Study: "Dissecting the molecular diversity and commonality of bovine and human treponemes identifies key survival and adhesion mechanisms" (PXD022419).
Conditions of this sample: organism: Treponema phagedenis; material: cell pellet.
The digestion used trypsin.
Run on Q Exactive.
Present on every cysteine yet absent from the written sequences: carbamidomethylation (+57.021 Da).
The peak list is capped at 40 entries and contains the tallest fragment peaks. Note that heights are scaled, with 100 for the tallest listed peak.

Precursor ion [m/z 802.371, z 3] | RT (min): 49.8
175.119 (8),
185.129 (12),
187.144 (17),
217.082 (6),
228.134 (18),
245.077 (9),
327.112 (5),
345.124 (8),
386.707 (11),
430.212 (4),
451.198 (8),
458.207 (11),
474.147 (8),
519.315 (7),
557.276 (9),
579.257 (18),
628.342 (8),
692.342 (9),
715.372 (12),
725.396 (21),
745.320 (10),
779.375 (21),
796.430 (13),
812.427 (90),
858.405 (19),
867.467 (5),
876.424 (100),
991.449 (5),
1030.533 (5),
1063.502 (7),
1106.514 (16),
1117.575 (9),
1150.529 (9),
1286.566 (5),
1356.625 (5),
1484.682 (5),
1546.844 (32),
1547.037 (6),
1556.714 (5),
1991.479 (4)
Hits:
#1 LAESPSCIVVDENDPSLQM(+15.99)ER (near certain, 99%)
Elemental formula: C98H161N27O39S2; Matched intensity: 62%; Bond coverage: 10 of 20; Source protein: Chaperone protein HtpG (htpG, A0AAE6M825); Position in protein: 545-565; Order not shown by the fragments: L1-A2, E3-C7, V9-N13, M19-E20
Fragment assignments:
175.119 (8) [y1],
185.129 (12) [b2],
187.144 (17) [?],
217.082 (6) [?],
228.134 (18) [?],
245.077 (9) [?],
327.112 (5) [internal-PSC-H2O],
345.124 (8) [internal-PSC],
386.707 (11) [?],
430.212 (4) [?],
451.198 (8) [y3],
458.207 (11) [internal-PSCI],
474.147 (8) [internal-DEND],
519.315 (7) [?],
557.276 (9) [internal-PSCIV],
579.257 (18) [y4],
628.342 (8) [y5-CH4SO],
692.342 (9) [y5],
715.372 (12) [y6-CH4SO],
725.396 (21) [?],
745.320 (10) [b7],
779.375 (21) [y6],
796.430 (13) [?],
812.427 (90) [y7-CH4SO],
858.405 (19) [b8],
867.467 (5) [?],
876.424 (100) [y7],
991.449 (5) [y8],
1030.533 (5) [?],
1063.502 (7) [?],
1106.514 (16) [?],
1117.575 (9) [?],
1150.529 (9) [?],
1286.566 (5) [?],
1356.625 (5) [?],
1484.682 (5) [?],
1546.844 (32) [?],
1547.037 (6) [?],
1556.714 (5) [?],
1991.479 (4) [?]